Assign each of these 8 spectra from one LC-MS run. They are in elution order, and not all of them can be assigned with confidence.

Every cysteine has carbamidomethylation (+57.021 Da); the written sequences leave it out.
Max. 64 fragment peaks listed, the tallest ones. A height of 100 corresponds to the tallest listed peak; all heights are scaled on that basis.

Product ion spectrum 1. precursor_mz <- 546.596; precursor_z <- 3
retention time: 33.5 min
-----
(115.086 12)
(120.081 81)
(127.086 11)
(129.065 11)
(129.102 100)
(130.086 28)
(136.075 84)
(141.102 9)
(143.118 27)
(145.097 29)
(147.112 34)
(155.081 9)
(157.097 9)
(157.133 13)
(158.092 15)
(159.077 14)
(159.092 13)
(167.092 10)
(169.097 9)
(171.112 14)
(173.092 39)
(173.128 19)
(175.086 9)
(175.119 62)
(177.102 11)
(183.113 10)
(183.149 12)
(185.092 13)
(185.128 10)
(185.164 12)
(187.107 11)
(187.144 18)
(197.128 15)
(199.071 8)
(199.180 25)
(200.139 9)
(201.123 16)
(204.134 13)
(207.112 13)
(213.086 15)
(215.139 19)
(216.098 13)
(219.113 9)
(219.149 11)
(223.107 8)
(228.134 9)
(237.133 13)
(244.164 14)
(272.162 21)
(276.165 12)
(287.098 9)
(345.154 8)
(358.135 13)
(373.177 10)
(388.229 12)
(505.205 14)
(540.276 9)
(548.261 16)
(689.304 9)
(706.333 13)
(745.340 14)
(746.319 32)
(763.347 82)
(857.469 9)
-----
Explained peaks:
120.08	imm(F)
145.10	a2
155.08	b2-H2O
158.09	y1-NH3
173.09	b2
175.12	y1
216.10	internal GGT
244.16	a3
272.16	b3
287.10	internal GND
345.15	y6-NH3++
358.14	internal AGND
373.18	y7-H2O++
388.23	y3
548.26	y4
689.30	y6-NH3
706.33	y6
745.34	y7-H2O
746.32	y7-NH3
763.35	y7
Proposed peptides: {"TAVFAGNDVGGTCVNR": "good, 90%"}
Monoisotopic mass: 1636.7628 Da; Explained intensity: 40%; Stretches of unproven order: T1-A2, F4-V9, G11-T12, V14-N15

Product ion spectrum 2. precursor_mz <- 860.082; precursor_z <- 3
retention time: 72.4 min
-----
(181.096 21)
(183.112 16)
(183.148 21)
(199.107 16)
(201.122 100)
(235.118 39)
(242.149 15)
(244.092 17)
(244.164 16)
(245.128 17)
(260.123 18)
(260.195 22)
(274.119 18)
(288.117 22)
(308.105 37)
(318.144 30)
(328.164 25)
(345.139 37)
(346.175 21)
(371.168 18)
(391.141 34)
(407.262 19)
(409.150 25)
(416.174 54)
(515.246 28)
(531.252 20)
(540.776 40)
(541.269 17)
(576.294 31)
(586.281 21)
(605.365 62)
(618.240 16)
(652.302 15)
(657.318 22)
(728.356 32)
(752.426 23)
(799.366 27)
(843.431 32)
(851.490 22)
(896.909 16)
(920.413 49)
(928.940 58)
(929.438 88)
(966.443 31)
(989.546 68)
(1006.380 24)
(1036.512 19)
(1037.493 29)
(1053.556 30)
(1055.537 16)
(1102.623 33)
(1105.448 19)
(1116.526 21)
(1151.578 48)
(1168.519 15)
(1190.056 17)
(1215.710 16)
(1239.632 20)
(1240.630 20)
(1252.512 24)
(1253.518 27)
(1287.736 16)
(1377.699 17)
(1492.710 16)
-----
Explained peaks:
183.11	b2-H2O
201.12	b2
260.20	y2
328.16	internal FPT-H2O
346.18	internal FPT
391.14	internal FCT-H2O
407.26	y3
409.15	internal FCT
605.37	y5
618.24	internal PHMDH
752.43	y6
851.49	y7
928.94	y15++
929.44	y15++ isotope
1053.56	y9
1239.63	y10
1240.63	y10 isotope
Proposed peptides: {"TVFCTIPHMDHWSDVFPTFLK": "good, 90%"}
Monoisotopic mass: 2577.2185 Da; Explained intensity: 33%; Stretches of unproven order: T1-V2, F3-I6, P7-H11, S13-D14, P17-T18, L20-K21

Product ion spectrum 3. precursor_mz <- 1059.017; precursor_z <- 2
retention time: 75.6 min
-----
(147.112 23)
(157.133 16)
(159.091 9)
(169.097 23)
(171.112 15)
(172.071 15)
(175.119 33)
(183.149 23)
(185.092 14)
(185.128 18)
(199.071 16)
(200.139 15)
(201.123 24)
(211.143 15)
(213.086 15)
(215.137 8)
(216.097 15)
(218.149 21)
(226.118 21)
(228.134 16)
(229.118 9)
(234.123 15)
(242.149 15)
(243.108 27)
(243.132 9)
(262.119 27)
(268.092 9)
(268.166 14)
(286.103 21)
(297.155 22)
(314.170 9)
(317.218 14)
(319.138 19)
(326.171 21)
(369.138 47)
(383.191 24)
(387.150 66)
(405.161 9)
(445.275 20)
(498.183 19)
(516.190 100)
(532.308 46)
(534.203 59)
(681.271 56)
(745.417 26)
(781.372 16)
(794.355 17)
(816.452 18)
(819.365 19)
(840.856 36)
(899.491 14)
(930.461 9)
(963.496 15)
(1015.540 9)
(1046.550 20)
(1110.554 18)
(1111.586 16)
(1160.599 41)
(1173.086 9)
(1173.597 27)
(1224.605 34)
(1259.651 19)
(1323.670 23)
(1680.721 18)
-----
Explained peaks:
147.11	y1
171.11	internal AV
199.07	b2-H2O
200.14	y2-H2O
201.12	y2-NH3
216.10	internal SGA
218.15	y2
228.13	internal GAV
234.12	internal NF-CO
242.15	internal AVA
262.12	internal NF
286.10	b3-H2O
317.22	y3
387.15	b4-H2O
405.16	b4
445.28	y5
516.19	b5-H2O
532.31	y6
534.20	b5
681.27	b6
745.42	y9
794.36	b7
816.45	y10
899.49	y11-CH4SO
963.50	y11
1110.55	y12
1160.60	y13-CH4SO
1224.61	y13
1323.67	y14
Proposed peptides: {"(+42.01)-SSSTEFLVNFM(+15.99)AGGVSGAVAK": "firm, 99%"}
Monoisotopic mass: 2116.0147 Da; Explained intensity: 56%; Stretches of unproven order: S1-T4, G13-V15, G17-A18

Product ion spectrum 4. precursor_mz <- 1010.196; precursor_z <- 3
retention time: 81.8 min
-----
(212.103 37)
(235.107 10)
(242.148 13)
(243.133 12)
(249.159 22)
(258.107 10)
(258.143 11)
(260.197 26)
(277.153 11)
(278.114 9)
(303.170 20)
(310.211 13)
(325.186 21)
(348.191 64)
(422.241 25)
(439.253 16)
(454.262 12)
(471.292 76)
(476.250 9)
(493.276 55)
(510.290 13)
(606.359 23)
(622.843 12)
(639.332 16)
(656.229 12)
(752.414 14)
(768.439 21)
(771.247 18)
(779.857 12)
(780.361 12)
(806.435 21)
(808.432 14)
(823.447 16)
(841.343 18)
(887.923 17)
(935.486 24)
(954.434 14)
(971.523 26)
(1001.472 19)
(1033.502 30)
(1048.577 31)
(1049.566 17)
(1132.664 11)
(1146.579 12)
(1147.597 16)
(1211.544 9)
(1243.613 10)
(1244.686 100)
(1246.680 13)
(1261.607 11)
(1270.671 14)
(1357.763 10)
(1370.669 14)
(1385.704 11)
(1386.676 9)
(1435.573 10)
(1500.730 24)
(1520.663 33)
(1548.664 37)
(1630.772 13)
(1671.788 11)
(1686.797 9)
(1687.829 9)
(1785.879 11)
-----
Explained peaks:
258.14	y2-NH3
310.21	internal LPV
348.19	b3
422.24	y3
439.25	internal PVLE
476.25	y4-NH3
493.28	y4
510.29	internal PVLEA
606.36	y5
622.84	y11++
639.33	internal PVLEAE
779.86	b13++
780.36	b13++ isotope
806.44	y7
935.49	y8
1048.58	y9
1147.60	b20++
1244.69	y11
1357.76	y12
1671.79	b14
Proposed peptides: {"IAYLQELDAM(+15.99)HQELLPVLEAELAFQK": "good, 90%"}
Monoisotopic mass: 3027.5627 Da; Explained intensity: 39%; Stretches of unproven order: I1-Y3, L4-E13, P16-V17, F24-K26

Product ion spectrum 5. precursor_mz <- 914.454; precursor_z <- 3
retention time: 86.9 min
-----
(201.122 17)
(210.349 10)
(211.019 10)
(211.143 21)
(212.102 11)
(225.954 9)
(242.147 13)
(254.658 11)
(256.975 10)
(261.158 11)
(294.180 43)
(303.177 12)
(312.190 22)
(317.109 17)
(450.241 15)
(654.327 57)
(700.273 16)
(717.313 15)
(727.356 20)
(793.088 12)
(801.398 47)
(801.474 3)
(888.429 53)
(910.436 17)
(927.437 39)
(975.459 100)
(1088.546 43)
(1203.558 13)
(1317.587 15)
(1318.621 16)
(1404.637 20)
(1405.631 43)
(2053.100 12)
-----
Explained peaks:
201.12	internal TV
211.14	internal PI
294.18	internal PLT-H2O
303.18	y2
312.19	internal PLT
317.11	internal SND
450.24	y3
654.33	y5
700.27	b7-NH3
717.31	b7
801.40	y6
888.43	y7
927.44	b9
975.46	y8
1088.55	y9
1203.56	y10
1317.59	y11
1404.64	y12
Proposed peptides: {"TGSDLNEPIPLTVSNDLSSFGFFQR": "good, 90%"}
Monoisotopic mass: 2740.3344 Da; Explained intensity: 73%; Stretches of unproven order: T1-E7, P8-I9, P10-V13, G21-F22, Q24-R25

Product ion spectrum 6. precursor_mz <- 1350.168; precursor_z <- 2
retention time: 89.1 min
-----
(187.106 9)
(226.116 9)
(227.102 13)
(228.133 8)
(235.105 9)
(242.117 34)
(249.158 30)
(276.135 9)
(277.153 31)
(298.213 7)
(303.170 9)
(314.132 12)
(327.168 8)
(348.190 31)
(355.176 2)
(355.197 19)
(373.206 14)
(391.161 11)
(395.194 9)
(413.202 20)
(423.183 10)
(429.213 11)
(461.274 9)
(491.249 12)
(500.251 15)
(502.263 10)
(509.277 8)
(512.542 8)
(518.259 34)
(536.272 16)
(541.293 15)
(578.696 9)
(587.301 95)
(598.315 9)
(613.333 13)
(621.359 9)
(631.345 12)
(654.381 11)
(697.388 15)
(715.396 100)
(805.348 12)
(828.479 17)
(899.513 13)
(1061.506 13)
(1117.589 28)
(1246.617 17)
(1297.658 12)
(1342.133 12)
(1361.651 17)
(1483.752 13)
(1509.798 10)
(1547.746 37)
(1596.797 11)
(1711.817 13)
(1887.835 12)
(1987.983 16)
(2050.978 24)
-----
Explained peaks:
187.11	internal SV
227.10	internal PE
249.16	a2
276.14	internal FQ
277.15	b2
314.13	internal PES
355.20	internal KPE
373.21	internal LSTA
391.16	internal FQD
413.20	internal PESV
518.26	b5-H2O
536.27	b5
587.30	y6
631.35	b6-H2O
697.39	y7-H2O
715.40	y7
828.48	y8
899.51	y9
1117.59	y11
1246.62	y12
1297.66	y13-CH4SO
1361.65	y13
1547.75	y14
2050.98	y18
Proposed peptides: {"YLSTALFQDLWDEM(+15.99)AALKPESVGV": "good, 90%"}
Monoisotopic mass: 2698.3200 Da; Explained intensity: 61%; Stretches of unproven order: Y1-L2, S3-A5, F7-L10, M14-A15, P19-V24

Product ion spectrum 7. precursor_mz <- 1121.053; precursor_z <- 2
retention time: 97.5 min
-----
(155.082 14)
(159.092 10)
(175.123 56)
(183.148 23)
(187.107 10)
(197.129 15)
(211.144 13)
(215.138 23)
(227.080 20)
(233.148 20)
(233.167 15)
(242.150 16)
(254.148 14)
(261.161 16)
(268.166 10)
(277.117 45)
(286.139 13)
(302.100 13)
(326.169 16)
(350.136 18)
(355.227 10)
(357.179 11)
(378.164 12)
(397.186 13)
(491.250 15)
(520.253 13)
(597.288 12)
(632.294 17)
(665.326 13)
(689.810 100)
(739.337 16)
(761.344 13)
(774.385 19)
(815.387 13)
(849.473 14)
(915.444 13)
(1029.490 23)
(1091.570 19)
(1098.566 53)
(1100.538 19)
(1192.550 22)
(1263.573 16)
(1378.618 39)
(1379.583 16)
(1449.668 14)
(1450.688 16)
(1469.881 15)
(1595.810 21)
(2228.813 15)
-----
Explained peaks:
187.11	b2
215.14	y2-H2O
233.15	y2
242.15	internal VAA
286.14	internal ADV
350.14	internal YAD
357.18	internal ADVA
378.16	internal DVY
491.25	y4-H2O
632.29	b12++
689.81	b13++
739.34	b14++
815.39	b8
1029.49	b10
1192.55	b11
1263.57	b12
1378.62	b13
Proposed peptides: {"VSADKGQEDVYADVAALFETL": "good, 90%"}
Monoisotopic mass: 2240.0849 Da; Explained intensity: 40%; Stretches of unproven order: V1-S2, A3-E8, D9-V10, A15-E19, T20-L21

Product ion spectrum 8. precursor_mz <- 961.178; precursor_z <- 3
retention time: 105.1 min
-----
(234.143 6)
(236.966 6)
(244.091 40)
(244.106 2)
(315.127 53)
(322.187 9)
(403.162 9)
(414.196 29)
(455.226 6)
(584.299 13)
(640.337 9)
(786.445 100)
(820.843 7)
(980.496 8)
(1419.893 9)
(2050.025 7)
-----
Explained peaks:
244.09	b2
315.13	b3
403.16	internal LCE
414.20	b4
584.30	b6
640.34	internal PWTALA
786.45	y7
Proposed peptides: {"DQAVVALCELLGQAGTGLDAIPWTALAK": "tentative, 60%"}

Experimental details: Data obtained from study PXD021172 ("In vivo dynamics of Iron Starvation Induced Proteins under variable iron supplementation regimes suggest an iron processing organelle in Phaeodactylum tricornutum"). The sample analysed here came from Phaeodactylum tricornutum. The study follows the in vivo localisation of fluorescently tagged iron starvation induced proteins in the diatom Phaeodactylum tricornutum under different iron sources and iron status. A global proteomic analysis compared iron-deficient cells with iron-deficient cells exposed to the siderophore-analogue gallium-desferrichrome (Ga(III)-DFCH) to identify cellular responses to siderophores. Sample details: material: cells. The proteins were cleaved with trypsin. Instrument: Q Exactive Plus.